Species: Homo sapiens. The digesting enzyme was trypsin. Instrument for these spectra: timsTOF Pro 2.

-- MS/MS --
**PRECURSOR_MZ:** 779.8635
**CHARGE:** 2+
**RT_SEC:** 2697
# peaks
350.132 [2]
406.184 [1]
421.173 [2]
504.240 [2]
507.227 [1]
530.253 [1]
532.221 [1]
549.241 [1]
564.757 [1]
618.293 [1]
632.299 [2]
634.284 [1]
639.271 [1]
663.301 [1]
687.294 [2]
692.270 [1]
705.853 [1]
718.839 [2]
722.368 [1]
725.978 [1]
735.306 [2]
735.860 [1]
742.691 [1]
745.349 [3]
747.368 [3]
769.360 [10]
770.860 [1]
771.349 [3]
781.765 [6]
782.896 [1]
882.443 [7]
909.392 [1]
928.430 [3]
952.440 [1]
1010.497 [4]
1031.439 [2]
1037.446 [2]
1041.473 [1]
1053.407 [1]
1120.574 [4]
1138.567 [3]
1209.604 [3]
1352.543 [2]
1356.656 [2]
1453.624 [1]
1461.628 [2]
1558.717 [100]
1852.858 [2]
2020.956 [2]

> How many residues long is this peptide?
Its length is 13 residues.

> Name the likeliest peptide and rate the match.
DSFAQQLHQEAER (prob. 99%)

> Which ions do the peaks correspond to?
504.240 y4, 632.299 y5, 769.360 y6, 882.443 y7, 1010.497 y8, 1138.567 y9, 1209.604 y10, 1356.656 y11, 350.132 b3, 421.173 b4, 549.241 b5, 770.860 prec-H2O++, 771.349 prec-NH3++, 1558.717 prec